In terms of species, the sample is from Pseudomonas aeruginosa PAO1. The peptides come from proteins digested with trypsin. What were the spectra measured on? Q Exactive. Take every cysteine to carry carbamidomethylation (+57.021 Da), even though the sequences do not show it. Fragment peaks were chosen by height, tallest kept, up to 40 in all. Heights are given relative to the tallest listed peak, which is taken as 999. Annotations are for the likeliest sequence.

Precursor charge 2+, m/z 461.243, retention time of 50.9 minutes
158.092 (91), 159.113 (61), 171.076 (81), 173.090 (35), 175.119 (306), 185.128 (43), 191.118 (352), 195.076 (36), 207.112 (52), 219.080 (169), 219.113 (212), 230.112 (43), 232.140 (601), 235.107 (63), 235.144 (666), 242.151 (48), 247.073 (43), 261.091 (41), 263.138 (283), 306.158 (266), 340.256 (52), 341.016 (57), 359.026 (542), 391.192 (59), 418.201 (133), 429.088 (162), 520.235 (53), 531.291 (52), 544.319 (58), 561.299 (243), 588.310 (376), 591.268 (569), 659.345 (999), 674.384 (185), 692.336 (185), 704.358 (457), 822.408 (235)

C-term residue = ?
Arginine, R.

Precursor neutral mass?
Result 920.471 Da; calc: (m/z − 1.00728) × 2.

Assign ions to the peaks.
mz,ion
175.119,y1
232.140,y2
418.201,y4
531.291,y5
588.310,y6
659.345,y7
822.408,y8
263.138,b2
391.192,b4
158.092,y1-17
235.144,a2
185.128,int LA
207.112,int YA-28
235.107,int YA
242.151,int AGL

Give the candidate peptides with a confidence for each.
#1 VYAGLADGR - secure, 99%